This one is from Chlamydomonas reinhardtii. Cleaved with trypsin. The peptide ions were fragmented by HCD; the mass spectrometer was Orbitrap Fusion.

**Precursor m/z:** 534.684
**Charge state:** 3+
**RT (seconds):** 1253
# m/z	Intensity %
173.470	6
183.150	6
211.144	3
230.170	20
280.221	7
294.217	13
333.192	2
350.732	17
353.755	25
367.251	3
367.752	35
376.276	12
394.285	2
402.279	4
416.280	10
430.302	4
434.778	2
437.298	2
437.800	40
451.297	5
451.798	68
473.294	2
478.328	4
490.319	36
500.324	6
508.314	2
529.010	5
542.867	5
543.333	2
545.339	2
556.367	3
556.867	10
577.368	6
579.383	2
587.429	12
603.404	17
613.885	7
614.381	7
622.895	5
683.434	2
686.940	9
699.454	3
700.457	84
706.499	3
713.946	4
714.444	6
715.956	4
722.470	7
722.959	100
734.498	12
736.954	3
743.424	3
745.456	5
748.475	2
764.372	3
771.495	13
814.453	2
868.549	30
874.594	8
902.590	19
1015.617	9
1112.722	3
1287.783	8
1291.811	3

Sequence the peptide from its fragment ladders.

The precursor m/z of 534.684 at charge 3+ translates to a neutral mass of 1601.030 Da.

The y ladder begins at 19.018 (water plus a proton) and is read from the C-terminus:
y1 376.276: +357.258 = K(+229.16)
y2 490.319: +114.043 = N
y3 603.404: +113.085 = L/I
y4 700.457: +97.053 = P
y5 771.495: +71.038 = A
y6 868.549: +97.054 = P
y7 1015.617: +147.068 = F
Subtract the last y ion from the whole peptide (MH+): 586.42 = K(+229.16) with the terminal +229.16

Start at 1.007 (a proton) and follow the b series from the N-terminus:
b1 587.429: +586.422 = K(+229.16) with the terminal +229.16
b2 734.498: +147.069 = F
b4 902.590: +168.092 = a gap that could be A + P
b6 1112.722: +210.132 = a gap that could be L/I + P
The last b ion falls 471.30 short of MH+ minus water, which corresponds to a gap that could be K(+229.16) + N

The matched peptide is [+229.1629]-K[+229.1629]FPAPINK[+229.1629], calculated mass 1601.027 Da. Note that the steps do not separate L from I.

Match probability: 0.99
Fragment ions: [(183.150, "PI-CO internal"), (211.144, "PI internal"), (230.170, "intact tag"), (294.217, "b(1) 2+"), (350.732, "y(4) 2+"), (367.752, "b(2) 2+"), (376.276, "y(1)"), (416.280, "b(3) 2+"), (434.778, "y(6) 2+"), (451.798, "b(4) 2+"), (473.294, "y(2)-NH3"), (490.319, "y(2)"), (500.324, "b(5) 2+"), (508.314, "y(7) 2+"), (529.010, "p-NH3 3+"), (556.867, "b(6) 2+"), (587.429, "b(1)"), (603.404, "y(3)"), (613.885, "b(7) 2+"), (683.434, "y(4)-NH3"), (700.457, "y(4)"), (706.499, "a(2)"), (734.498, "b(2)"), (771.495, "y(5)"), (868.549, "y(6)"), (874.594, "a(4)"), (902.590, "b(4)"), (1015.617, "y(7)"), (1112.722, "b(6)")]